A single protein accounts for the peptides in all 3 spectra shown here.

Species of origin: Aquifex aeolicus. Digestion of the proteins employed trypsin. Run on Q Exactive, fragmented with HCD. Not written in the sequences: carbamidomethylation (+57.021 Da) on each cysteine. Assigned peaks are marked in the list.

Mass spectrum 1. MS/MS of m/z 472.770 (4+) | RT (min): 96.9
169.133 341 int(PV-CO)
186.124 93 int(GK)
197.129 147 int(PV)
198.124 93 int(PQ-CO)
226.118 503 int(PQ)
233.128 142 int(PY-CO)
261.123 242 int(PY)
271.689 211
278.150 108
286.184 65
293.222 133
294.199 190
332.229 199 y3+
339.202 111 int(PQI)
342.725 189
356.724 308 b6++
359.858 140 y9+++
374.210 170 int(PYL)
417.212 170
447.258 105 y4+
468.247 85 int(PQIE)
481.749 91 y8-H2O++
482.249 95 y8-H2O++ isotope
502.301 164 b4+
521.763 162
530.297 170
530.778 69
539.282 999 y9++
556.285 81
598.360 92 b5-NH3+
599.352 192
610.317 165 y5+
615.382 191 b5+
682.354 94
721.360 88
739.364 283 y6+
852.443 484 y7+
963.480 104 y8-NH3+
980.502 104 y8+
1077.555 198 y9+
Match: LKPYLPVPQIEYDGKK
Reliability: high, 99%

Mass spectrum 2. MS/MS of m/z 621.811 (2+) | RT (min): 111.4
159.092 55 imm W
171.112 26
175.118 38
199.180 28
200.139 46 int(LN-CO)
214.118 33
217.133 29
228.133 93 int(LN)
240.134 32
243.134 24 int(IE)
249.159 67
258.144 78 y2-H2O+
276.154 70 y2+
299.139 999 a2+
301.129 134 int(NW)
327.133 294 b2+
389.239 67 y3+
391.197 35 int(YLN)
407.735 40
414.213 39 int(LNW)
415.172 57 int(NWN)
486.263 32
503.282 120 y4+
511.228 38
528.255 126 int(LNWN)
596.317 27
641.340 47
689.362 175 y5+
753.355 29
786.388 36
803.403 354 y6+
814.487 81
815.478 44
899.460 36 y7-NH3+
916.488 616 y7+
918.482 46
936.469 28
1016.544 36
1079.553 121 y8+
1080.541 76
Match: YYLNWNIEK
Reliability: high, 99%

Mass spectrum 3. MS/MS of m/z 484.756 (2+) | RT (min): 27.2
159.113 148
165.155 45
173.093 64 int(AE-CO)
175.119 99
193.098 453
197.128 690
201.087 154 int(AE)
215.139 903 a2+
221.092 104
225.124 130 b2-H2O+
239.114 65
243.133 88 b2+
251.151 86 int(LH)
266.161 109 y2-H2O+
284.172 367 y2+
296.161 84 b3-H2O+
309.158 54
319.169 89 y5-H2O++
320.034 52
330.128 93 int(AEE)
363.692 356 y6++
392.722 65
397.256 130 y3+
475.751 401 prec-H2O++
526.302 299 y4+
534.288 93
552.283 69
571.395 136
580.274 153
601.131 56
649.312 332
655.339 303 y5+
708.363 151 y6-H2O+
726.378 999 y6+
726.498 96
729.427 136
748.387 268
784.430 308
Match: EIAEELHK
Reliability: high, 99%

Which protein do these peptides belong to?
Probable glycine dehydrogenase (decarboxylating) subunit 2 (gcvPB, O67740).

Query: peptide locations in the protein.
EIAEELHK (225-232), LKPYLPVPQIEYDGKK (289-304), YYLNWNIEK (305-313).

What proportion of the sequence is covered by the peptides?
In residues: 33 of 482, or 7%.